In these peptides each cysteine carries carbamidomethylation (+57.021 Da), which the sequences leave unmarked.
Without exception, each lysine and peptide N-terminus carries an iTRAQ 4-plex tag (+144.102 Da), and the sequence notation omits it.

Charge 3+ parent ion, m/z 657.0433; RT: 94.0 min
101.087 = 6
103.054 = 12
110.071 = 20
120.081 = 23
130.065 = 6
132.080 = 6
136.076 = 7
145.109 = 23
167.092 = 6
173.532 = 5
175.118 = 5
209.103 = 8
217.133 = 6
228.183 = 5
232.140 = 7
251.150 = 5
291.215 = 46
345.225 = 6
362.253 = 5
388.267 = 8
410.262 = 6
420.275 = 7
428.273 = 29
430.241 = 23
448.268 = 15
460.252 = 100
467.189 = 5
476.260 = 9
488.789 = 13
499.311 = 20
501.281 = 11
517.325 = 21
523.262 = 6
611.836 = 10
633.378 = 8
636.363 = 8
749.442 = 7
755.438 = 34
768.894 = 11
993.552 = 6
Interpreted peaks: {"120.081": "Imm-F", "145.109": "cleaved tag", "175.118": "y1", "232.140": "b1", "345.225": "b2", "460.252": "b3", "488.789": "b6 2+", "517.325": "internal-PFK", "523.262": "y4", "633.378": "y9 2+", "755.438": "y11 2+", "993.552": "y8"}
Peptide call: SLDPFKPFIIFSNR (99%)
Theoretical neutral mass: 1968.1077 Da
Share of listed intensity explained: 45%
Cleavages seen: 7 of 13
Source protein: Prolow-density lipoprotein receptor-related protein 1 (LRP1, Q07954)
Location: 1263-1276
Organism: Homo sapiens
Precursor neutral mass: 1968.108 Da
Order taken from the database: P4-F5, P7-I10, F11-N13

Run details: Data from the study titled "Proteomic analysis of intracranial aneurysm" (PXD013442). Sample origin: Homo sapiens. Pooled tissue disrupted in liquid nitrogen, lysed in 0.5% SDS/100 mM TEAB, BCA assay; serum pooled and depleted with MARS-14 column; iTRAQ labelling; LC-MS/MS on LTQ Orbitrap. Recorded for this sample: material: brain vessel tissue; groups in itraq mix: control and three intracranial aneurysm subgroups (pooled). Digestion: trypsin. Acquisition details: instrument LTQ Orbitrap, fragmentation HCD.